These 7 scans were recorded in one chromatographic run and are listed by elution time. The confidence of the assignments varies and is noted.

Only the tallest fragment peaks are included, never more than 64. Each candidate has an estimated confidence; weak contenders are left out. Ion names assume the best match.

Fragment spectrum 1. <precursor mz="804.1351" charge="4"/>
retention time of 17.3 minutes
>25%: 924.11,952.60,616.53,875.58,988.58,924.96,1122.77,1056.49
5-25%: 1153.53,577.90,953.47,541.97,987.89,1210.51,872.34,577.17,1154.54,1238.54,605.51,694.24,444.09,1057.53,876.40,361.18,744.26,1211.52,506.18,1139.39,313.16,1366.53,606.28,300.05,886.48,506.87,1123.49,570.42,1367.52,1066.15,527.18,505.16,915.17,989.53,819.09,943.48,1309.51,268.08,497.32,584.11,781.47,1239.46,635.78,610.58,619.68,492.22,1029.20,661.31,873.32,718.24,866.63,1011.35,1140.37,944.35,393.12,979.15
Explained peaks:
541.97 y8 2+
570.42 y9 2+
619.68 y10 2+
988.58 b17 2+
1066.15 b19 2+
1123.49 b20 2+
1139.39 y9
1140.37 y9 13C
1238.54 y10
1239.46 y10 13C
Candidates:
- YGEVEEMNVC(+57.02)DNLGDHLVGNVYVKFR(+0.98)R (25%)
- YGEVEEMNVC(+57.02)DNLGDHLVGN(+0.98)VYVKFRR (10%)
- RLQDLASMINVEYLNGSADGSESFQDPEK (10%)

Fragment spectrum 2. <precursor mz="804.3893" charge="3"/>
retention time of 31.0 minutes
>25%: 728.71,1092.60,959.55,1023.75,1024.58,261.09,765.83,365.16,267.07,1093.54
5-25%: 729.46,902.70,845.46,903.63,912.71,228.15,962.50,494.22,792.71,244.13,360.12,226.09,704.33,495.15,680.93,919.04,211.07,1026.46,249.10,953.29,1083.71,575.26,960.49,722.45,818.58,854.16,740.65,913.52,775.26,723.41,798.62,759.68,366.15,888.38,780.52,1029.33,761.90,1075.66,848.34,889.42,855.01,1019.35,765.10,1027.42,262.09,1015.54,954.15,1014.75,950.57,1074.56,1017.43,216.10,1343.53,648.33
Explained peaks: nothing assigned
Candidates: no reliable match

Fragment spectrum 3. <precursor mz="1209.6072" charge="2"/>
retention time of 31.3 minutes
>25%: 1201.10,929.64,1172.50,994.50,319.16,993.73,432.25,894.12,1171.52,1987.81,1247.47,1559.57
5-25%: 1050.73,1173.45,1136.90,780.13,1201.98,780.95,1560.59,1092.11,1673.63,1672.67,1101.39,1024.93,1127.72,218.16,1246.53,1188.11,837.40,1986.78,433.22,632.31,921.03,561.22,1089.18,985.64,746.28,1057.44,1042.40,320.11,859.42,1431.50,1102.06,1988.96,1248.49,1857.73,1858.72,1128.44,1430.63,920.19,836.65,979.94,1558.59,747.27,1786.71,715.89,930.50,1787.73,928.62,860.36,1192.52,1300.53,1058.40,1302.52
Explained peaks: nothing assigned
Candidates: none found

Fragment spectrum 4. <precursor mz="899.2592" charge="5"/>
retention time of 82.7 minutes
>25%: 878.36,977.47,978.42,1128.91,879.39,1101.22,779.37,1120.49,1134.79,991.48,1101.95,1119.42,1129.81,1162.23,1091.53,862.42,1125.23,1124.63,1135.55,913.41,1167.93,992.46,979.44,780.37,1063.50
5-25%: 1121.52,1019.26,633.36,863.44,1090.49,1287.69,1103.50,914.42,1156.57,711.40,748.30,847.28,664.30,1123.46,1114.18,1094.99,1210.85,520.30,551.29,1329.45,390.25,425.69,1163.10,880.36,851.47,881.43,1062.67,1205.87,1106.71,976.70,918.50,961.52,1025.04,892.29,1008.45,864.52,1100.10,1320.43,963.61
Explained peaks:
390.25 b7 2+
520.30 y4
551.29 b5
633.36 y5
664.30 b6
748.30 y6
779.37 b7
780.37 b7 13C
862.42 y7
863.44 y7 13C
878.36 b8
879.39 b8 13C
918.50 y16 2+
977.47 y8
978.42 y8 13C
991.48 b9
992.46 b9 13C
1063.50 b29 3+
1090.49 y9
1101.22 b30 3+
1103.50 b10-NH3
1120.49 b10
1121.52 b10 13C
1125.23 y30 3+
1329.45 b24 2+
Candidates:
- LGEHNIDVLEGNEQFINAAKIITHPNFN(+0.98)GNTLDNDIM(+15.99)LIK (35%)
- LGEHNIDVLEGNEQFINAAKIITHPNFNGNTLDNDIM(+15.99)LIK isolated at M+1 (25%)
- LGEHNIDVLEGNEQFINAAKIITHPN(+0.98)FNGNTLDNDIM(+15.99)LIK (5%)
- LGEHNIDVLEGNEQFINAAKIITHPNFNGNTLDN(+0.98)DIM(+15.99)LIK (5%)

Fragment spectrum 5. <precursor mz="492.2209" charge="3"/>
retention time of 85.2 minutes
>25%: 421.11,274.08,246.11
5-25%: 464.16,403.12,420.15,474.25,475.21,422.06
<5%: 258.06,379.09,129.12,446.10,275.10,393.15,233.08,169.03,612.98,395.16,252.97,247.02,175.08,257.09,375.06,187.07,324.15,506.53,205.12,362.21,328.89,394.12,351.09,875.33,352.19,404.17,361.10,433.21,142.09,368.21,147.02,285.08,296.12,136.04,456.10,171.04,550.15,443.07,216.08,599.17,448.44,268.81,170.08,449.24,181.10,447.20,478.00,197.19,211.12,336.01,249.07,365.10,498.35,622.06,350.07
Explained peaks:
205.12 a2
233.08 b2
403.12 y7 2+
875.33 y8
Candidates:
- CEETHAELEASQK (90%)

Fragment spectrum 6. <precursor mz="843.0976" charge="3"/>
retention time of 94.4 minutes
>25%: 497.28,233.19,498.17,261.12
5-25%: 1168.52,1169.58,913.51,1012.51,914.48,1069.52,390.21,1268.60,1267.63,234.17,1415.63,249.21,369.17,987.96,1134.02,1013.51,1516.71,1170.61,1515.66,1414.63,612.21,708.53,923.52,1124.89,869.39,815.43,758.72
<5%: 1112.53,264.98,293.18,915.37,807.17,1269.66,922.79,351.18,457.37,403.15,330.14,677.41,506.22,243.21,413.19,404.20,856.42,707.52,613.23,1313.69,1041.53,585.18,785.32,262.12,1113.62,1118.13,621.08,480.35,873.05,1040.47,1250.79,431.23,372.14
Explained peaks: nothing assigned
Candidates: no peptide assigned

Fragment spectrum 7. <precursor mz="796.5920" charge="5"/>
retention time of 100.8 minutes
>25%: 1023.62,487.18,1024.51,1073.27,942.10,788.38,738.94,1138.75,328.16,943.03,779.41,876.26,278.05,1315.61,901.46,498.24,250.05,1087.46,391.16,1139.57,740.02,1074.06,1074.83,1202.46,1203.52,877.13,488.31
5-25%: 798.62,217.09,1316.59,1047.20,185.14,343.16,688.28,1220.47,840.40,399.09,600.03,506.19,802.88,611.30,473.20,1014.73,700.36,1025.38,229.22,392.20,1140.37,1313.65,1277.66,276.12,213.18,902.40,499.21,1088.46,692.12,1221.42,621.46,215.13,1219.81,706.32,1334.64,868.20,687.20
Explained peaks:
215.13 b2
229.22 y2-NH3
328.16 b3
498.24 b5
600.03 y11 2+
611.30 b6
688.28 y6
738.94 y13 2+
802.88 y14 2+
840.40 b8
942.10 y16 2+
1014.73 y25 3+ or y17-H2O 2+
1023.62 y17 2+
1047.20 y26 3+
1073.27 y18 2+
1138.75 y19 2+
1220.47 y20 2+
1313.65 y12
Candidates:
- VDIVAINDPFIDLNYMVYMFQYDSTHGKFHGTVK isolated at M+1 (75%)
- VDIVAINDPFIDLN(+0.98)YMVYMFQYDSTHGKFHGTVK (10%)
A deamidated peptide is hard to tell from a heavier isotope of the unmodified one.

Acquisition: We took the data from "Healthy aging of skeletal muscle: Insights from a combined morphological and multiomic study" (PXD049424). The sample under study is from Homo sapiens. The sample: material: skeletal muscle biopsy; clinical group: healthy (no neuromuscular disorder); extract: whole tissue protein lysate, tryptic digest. The digestion used trypsin. For these measurements the instrument was Orbitrap Fusion Lumos and fragmentation was done by HCD. Low-resolution MS/MS; allow 0.5 m/z on fragment masses.